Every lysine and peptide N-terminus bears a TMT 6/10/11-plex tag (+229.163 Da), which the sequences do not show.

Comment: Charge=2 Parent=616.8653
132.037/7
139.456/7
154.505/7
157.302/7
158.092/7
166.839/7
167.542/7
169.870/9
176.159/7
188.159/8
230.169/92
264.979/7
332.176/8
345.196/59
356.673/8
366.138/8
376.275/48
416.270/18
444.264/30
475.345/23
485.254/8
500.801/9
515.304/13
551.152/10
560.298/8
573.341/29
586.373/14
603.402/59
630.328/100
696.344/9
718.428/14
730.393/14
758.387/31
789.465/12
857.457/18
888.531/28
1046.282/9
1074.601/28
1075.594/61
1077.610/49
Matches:
- DVADQVK	very high, 99%
Mods: only the fixed ones
Formula: C48[13C]8H95N11[15N]2O17
Calculated monoisotopic mass: 1231.7178 Da
From protein: Parkinson disease protein 7 homolog (PARK7, A0A8C0MWN2)
Order taken from the database: none
Fragment assignments:
* 230.169 = cleaved tag
* 345.196 = b1
* 376.275 = y1
* 416.270 = a2
* 444.264 = b2
* 475.345 = y2
* 515.304 = b3
* 586.373 = y3-NH3
* 603.402 = y3
* 630.328 = b4
* 718.428 = y4
* 730.393 = a5
* 758.387 = b5
* 789.465 = y5
* 857.457 = b6
* 888.531 = y6

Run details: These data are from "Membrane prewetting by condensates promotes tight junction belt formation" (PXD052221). The sample was taken from Canis lupus familiaris. Recorded for this sample: strain: MDCK-II. Digest: trypsin. Which instrument? Orbitrap Fusion Lumos.